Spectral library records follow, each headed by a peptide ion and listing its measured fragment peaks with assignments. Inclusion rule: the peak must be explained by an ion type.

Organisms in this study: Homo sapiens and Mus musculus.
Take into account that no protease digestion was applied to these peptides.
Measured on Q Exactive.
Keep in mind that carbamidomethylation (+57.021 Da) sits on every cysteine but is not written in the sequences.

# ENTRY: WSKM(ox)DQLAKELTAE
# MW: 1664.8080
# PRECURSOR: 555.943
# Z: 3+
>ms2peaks
101.071(8) [imm. Q]
102.055(33) [imm. E]
130.050(28) [y(1)-H2O]
145.097(7) [internal TA-CO]
148.060(100) [y(1)]
159.091(42) [imm. W]
173.092(13) [internal TA]
187.144(6) [internal LT-CO]
197.128(7) [internal LT-H2O]
200.139(6) [internal AK]
201.087(8) [y(2)-H2O]
215.139(7) [internal LT]
219.097(36) [y(2)]
244.092(4) [internal DQ]
274.117(4) [b(2)]
332.642(5) [b(5)^2+]
442.267(6) [internal LAKE]
472.276(6) [internal KELT]
617.305(9) [b(10)^2+]
664.835(5) [b(11)-H2O^2+]
665.327(4) [b(11)-NH3^2+]
673.843(4) [b(11)^2+]
690.367(9) [y(6)]
724.354(5) [b(12)^2+]
751.383(6) [b(13)-NH3^2+]
761.398(22) [y(7)]
905.428(8) [b(7)]
912.450(4) [b(8)-CH4SO]
959.427(5) [b(8)-NH3]
976.453(8) [b(8)]
1216.572(10) [b(10)-NH3]
1479.723(12) [y(13)]
1518.755(11) [b(13)]
$$$$
Confidence: almost certain